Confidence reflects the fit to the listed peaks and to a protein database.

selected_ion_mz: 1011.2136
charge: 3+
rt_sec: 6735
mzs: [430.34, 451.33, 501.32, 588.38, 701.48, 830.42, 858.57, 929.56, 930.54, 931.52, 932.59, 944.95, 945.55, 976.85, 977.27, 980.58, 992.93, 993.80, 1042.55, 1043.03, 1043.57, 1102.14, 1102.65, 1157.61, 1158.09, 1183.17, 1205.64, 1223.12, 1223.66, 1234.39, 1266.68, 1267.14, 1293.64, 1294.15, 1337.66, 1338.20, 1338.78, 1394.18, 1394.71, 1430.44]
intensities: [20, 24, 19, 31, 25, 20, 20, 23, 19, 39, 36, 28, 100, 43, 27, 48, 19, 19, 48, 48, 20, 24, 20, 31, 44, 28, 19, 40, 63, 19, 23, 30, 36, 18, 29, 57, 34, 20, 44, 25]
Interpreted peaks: 430.34 = y4 | 501.32 = y5 +A | 588.38 = y6 +S | 701.48 = y7 +L | 830.42 = y8 +E | 931.52 = y9 +T | 858.57 = b6 | 929.56 = b7 +A | 1223.12 = b22^2 | 1337.66 = b25^2 +SAA | 1394.18 = b26^2 +L | 1102.65 = a9
Possible peptides: {"(tmtpro)-LAGQLAASNGDLAEAEATLTELSAALAR": "90%"}
Mods: a TMTpro tag on the N-terminus; Chemical formula: C123[13C]7H220N34[15N]2O46; Calculated mass: 3030.6158 Da; Precursor error: +1.0 ppm; Bonds covered: 10 of 27; Source protein: long-chain-fatty-acyl-CoA reductase (KY5_8106c, A0A291QNK7); Neutral mass: 3030.619 Da; Order not shown by the fragments: L1-A6, S8-L19, A27-R28

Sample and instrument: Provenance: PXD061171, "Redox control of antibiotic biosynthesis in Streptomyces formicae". Derived from Streptomyces formicae. Recorded for this sample: material: whole-cell biomass; medium: SFM agar; time: 5 days growth. Proteolysis was carried out with trypsin. The fragmentation method was CID, and the measurements were made on Orbitrap Eclipse. Low-resolution MS/MS; allow 0.5 m/z on fragment masses.